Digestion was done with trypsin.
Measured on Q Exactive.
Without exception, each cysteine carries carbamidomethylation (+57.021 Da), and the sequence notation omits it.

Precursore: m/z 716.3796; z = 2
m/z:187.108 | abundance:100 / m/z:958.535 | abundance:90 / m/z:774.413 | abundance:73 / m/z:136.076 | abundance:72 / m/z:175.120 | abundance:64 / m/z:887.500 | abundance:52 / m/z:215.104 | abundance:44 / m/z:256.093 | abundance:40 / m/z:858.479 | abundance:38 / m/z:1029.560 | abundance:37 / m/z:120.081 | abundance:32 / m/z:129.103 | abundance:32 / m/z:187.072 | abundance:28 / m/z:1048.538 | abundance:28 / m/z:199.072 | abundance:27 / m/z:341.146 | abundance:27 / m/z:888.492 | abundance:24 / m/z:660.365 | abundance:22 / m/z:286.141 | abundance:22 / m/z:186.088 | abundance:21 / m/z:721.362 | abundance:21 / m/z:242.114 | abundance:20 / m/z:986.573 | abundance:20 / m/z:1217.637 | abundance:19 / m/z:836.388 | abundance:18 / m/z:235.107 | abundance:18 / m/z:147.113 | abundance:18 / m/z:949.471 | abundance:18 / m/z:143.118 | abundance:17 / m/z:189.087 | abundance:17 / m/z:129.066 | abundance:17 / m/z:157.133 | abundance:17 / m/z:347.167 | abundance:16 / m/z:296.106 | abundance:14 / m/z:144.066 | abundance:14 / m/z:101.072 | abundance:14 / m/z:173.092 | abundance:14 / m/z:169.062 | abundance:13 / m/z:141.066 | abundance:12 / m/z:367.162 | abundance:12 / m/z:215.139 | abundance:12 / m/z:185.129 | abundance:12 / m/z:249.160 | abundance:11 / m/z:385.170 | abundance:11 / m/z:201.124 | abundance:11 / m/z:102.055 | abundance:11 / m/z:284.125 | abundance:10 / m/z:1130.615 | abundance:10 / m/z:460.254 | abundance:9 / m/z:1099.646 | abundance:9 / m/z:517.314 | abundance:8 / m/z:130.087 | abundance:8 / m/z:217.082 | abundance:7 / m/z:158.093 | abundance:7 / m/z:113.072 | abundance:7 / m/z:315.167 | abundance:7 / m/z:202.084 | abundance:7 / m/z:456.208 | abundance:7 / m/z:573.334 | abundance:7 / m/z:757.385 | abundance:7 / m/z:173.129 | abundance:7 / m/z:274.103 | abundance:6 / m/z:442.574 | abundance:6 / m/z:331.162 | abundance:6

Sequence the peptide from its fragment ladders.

The precursor at m/z 716.3796, charge 2+, has a neutral mass of 1430.745 Da.

y series read C-terminus first; origin at water plus a proton (19.018):
y1 175.120: +156.102 = R
y3 347.167: +172.047 = a gap, perhaps D + G
y4 460.254: +113.087 = L/I
y5 573.334: +113.080 = L/I
y6 660.365: +87.031 = S
y7 774.413: +114.048 = N
y8 887.500: +113.087 = L/I
y9 958.535: +71.035 = A
y10 1029.560: +71.025 = A
y11 1130.615: +101.055 = T
y12 1217.637: +87.022 = S
End of the y ladder to MH+: 214.11 = a gap, perhaps D + V, or L/I + T

Together the steps give (214.11 Da)STAALNSLL(172.047 Da)R, with each open stretch written as its mass. Any L could be I.

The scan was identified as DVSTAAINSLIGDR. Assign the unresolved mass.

214.11 = DV (calculated 214.095)
172.047 = GD (calculated 172.048)
Peptide mass: 1430.737 Da (calculated).

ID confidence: 0.99
Peak assignments: [(157.133, "int(AI-CO)"), (158.093, "y1-NH3"), (173.092, "int(TA)"), (173.129, "int(SL-CO)"), (175.120, "y1"), (185.129, "int(AI)"), (187.108, "a2"), (189.087, "int(ST)"), (201.124, "int(SL)"), (202.084, "int(NS)"), (215.104, "b2"), (284.125, "b3-H2O"), (286.141, "int(IGD)"), (315.167, "int(INS)"), (331.162, "int(STAA)"), (347.167, "y3"), (385.170, "b4-H2O"), (456.208, "b5-H2O"), (460.254, "y4"), (573.334, "y5"), (660.365, "y6"), (757.385, "y7-NH3"), (774.413, "y7"), (887.500, "y8"), (958.535, "y9"), (1029.560, "y10"), (1130.615, "y11"), (1217.637, "y12")]